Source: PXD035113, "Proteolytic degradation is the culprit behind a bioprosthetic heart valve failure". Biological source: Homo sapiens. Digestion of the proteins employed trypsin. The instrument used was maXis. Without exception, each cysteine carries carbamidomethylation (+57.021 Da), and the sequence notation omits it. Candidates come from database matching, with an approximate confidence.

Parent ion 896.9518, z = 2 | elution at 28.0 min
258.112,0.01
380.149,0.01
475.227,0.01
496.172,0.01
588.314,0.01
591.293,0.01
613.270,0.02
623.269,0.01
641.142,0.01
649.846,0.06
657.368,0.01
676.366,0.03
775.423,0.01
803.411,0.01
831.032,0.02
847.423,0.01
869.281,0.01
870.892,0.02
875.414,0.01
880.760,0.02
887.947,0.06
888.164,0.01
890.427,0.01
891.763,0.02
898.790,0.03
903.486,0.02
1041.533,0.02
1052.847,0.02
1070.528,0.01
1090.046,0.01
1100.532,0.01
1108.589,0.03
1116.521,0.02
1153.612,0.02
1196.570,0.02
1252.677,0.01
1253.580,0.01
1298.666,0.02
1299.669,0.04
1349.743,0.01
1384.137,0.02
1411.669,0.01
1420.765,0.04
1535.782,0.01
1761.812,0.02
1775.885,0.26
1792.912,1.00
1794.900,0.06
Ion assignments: b2+ 258.11 | b6-NH3+ 623.27 | y7+ 775.42 | parent-H2O++ 887.95 | b8+ 890.43 | y8+ 903.49 | y10+ 1153.61 | y11+ 1252.68 | y12+ 1349.74 | y13+ 1420.77 | y14+ 1535.78
First choice: QEDAPVIHQEMIGGLR
P(correct): 80%
Other contenders: another sequence or form 20%